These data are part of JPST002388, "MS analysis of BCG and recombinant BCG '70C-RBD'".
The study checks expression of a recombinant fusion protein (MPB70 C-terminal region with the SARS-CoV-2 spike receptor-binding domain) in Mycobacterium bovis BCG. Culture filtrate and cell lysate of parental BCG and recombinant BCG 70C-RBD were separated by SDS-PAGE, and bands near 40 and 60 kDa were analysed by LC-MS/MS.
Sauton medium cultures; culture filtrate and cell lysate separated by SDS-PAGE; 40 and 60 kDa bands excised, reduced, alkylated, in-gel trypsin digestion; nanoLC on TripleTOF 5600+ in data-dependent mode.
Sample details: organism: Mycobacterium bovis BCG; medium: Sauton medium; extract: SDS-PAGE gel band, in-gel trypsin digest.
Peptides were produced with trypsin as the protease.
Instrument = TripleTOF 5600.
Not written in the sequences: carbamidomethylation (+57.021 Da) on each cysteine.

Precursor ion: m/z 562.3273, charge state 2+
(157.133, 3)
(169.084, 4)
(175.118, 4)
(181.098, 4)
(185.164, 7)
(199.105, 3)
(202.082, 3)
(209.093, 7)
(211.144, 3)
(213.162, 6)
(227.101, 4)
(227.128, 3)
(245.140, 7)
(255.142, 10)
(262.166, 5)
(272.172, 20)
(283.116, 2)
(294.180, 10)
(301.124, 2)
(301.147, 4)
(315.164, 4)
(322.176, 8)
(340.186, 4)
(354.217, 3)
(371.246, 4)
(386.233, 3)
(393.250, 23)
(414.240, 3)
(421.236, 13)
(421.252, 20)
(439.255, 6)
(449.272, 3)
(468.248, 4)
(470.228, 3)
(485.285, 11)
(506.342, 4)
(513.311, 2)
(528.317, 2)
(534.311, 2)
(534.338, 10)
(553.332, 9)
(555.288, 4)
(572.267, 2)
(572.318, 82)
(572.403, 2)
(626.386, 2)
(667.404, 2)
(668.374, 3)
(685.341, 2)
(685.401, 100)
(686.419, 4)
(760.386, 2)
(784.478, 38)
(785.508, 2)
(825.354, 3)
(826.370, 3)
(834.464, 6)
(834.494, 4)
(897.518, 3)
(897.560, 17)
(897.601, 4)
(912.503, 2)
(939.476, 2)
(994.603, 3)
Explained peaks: 175.118 y1, 272.172 y2, 371.246 y3, 485.285 y4, 572.318 y5, 685.401 y6, 784.478 y7, 897.560 y8, 449.272 y8²⁺, 994.603 y9, 227.101 b2, 340.186 b3, 439.255 b4, 255.142 y2-NH3, 354.217 y3-NH3, 468.248 y4-NH3, 555.288 y5-NH3, 668.374 y6-NH3, 209.093 b2-H2O, 322.176 b3-H2O, 421.252 b4-H2O, 534.338 b5-H2O, 834.464 b8-H2O, 199.105 a2, 553.332 p-H2O²⁺, 185.164 int IV-CO, 202.082 int SN, 211.144 int PI, 213.162 int IV, 315.164 int ISN
Possible identities: {"EPIVISNVPR": 0.99}
Molecular formula: C50H86N14O15
Precursor error: +0.3 ppm
Intensity explained: 75%
Backbone bonds with an ion: 9 of 9
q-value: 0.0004